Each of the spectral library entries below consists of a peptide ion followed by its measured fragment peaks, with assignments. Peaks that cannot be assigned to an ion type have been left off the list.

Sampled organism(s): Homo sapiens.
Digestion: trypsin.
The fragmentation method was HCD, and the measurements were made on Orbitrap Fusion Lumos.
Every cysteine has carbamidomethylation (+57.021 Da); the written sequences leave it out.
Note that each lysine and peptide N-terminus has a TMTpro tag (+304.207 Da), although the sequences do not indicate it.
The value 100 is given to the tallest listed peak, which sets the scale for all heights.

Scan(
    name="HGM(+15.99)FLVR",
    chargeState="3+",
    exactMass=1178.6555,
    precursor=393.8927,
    peakList=[(110.0714,67,"H immonium"),(120.0809,37,"F immonium"),(158.0923,12,"y1-NH3"),(175.1188,56,"y1"),(221.6402,100,"b1++"),(250.1511,42,"b2++"),(257.1606,16,"y2-NH3"),(274.1872,24,"y2"),(305.2143,44,"whole tag"),(323.6689,14,"b3++"),(370.2446,7,"y3-NH3"),(372.5598,5,"p-CH4SO+++"),(387.2712,32,"y3"),(414.2787,21,"a1"),(442.2738,26,"b1"),(499.2952,20,"b2"),(517.3129,7,"y4-NH3"),(534.3394,48,"y4"),(582.3325,6,"b3-CH4SO"),(617.3765,25,"y5-CH4SO"),(674.3977,72,"y6-CH4SO"),(738.3967,4,"y6")]
)
Match confidence: near certain, 99%

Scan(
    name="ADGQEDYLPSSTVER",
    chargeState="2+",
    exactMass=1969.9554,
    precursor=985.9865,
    peakList=[(175.1186,29,"y1"),(376.2513,25,"b1"),(491.2786,50,"b2"),(775.3937,60,"y7"),(920.4272,56,"b6"),(976.9799,30,"p-H2O++"),(1051.5402,100,"y9"),(1083.4906,41,"b7"),(1196.5743,43,"b8"),(1480.6898,92,"y13")]
)
Match confidence: very likely, 90%

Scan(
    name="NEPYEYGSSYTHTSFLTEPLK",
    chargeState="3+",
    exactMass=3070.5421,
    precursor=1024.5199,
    peakList=[(110.0713,18,"H immonium"),(136.0756,9,"Y immonium"),(239.1136,7,"int TH"),(305.2139,4,"whole tag"),(419.2574,8,"b1"),(451.3199,33,"y1"),(520.3053,5,"a2"),(548.3001,27,"b2"),(564.4037,5,"y2"),(661.4569,100,"y3"),(738.9221,4,"y10++"),(772.4886,9,"y4-H2O"),(790.4995,14,"y4"),(808.4163,9,"b4"),(857.8876,7,"b12-H2O++"),(866.8922,10,"b12++"),(891.5469,27,"y5"),(908.4111,8,"b13-H2O++"),(917.4169,17,"b13++"),(937.4587,28,"b5"),(951.9266,19,"b14-H2O++"),(960.9321,11,"b14++"),(1004.6305,18,"y6"),(1018.5176,6,"p-H2O+++"),(1034.4666,7,"b15++"),(1091.0072,7,"b16++"),(1100.5216,13,"b6"),(1132.5269,7,"b17-H2O++"),(1151.6989,9,"y7"),(1157.5444,7,"b7"),(1197.0486,6,"b18-H2O++"),(1206.0529,4,"b18++"),(1238.7322,15,"y8"),(1244.5754,8,"b8"),(1262.6316,3,"y19++"),(1313.5947,4,"b9-H2O"),(1331.6074,9,"b9"),(1339.7793,11,"y9"),(1476.6610,4,"b10-H2O"),(1494.6722,7,"b10"),(1577.7058,6,"b11-H2O"),(1595.7170,10,"b11")]
)
Match confidence: near certain, 99%